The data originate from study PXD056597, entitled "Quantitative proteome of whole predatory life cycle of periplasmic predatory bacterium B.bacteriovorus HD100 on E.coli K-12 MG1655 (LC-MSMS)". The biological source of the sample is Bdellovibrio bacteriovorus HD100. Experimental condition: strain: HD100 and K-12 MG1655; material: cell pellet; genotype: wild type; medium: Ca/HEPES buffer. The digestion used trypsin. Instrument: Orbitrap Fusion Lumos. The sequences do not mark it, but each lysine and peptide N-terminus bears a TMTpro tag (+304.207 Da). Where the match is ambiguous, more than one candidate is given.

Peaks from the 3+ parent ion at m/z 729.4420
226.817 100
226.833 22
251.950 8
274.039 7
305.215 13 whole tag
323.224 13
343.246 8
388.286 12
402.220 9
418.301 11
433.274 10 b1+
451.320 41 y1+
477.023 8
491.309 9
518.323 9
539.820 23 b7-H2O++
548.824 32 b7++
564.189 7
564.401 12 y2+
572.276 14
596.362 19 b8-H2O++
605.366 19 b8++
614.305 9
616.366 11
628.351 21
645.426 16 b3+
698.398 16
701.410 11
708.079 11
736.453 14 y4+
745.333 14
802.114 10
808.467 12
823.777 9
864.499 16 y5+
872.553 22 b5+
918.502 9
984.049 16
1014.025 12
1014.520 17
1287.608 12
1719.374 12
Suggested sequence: QLVLNHSLIQGDLK [high, 99%]
Chemical formula: C86[13C]14H170N22[15N]4O27 | Calculated mass: 2185.3080 Da | Share of listed intensity explained: 35% | Source protein: Uncharacterized protein (Bd3016, Q6MIX9) | Position in protein: 250-263 | Protein's organism: Bdellovibrio bacteriovorus | Measured neutral mass: 2185.304 Da